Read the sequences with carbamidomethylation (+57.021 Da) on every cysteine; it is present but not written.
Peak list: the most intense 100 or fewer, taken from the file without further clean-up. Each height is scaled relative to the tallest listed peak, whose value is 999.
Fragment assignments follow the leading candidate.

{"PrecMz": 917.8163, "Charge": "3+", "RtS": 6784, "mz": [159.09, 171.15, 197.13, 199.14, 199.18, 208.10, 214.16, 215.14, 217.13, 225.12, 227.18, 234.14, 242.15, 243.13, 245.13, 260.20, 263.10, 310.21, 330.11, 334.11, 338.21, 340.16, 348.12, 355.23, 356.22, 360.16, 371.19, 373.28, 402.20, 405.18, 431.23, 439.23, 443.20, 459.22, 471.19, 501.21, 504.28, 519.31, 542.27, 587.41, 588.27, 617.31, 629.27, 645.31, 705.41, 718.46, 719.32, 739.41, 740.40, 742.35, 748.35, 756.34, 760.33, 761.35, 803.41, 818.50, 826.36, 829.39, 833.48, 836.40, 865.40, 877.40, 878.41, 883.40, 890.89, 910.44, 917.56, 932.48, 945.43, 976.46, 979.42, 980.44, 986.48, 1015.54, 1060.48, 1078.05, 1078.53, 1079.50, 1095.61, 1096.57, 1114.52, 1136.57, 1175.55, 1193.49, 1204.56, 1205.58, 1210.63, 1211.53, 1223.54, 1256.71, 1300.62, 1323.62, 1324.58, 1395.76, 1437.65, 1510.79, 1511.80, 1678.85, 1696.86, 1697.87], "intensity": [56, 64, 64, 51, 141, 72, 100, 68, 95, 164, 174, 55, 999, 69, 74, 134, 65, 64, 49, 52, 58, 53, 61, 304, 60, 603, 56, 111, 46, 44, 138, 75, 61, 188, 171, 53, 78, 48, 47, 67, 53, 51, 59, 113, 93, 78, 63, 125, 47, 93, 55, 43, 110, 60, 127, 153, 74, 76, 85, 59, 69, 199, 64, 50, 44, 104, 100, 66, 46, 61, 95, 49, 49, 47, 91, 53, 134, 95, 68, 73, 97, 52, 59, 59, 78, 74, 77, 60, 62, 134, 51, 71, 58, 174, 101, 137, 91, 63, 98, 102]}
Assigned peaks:
ion	m/z
y2	260.20
y3	373.28
y5	587.41
y6	718.46
y7	833.48
y9	1095.61
y10	1210.63
y12	1395.76
y13	1510.79
y14	1696.86
y18++	1078.05
b2	242.15
b3	355.23
b15++	910.44
y14-H2O	1678.85
b2-NH3	225.12
b3-NH3	338.21
a2	214.16
PFD internal	360.16
PFDV internal	459.22
PFDVWD internal	760.33
imm W	159.09
y14 isotope	1697.87
Proposed sequence: LQLLEPFDVWDGKDYVDMTILIK (very strong, 99%)
Molecular formula: C129H199N27O37S
Calculated mass: 2750.4241 Da
Intensity explained: 40%
Cleavages seen: 14 of 22
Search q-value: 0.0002
Precursor neutral mass: 2750.427 Da

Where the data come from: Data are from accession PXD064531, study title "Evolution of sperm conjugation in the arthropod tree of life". The enzyme used for digestion was trypsin. Source instrument: Orbitrap Fusion Lumos.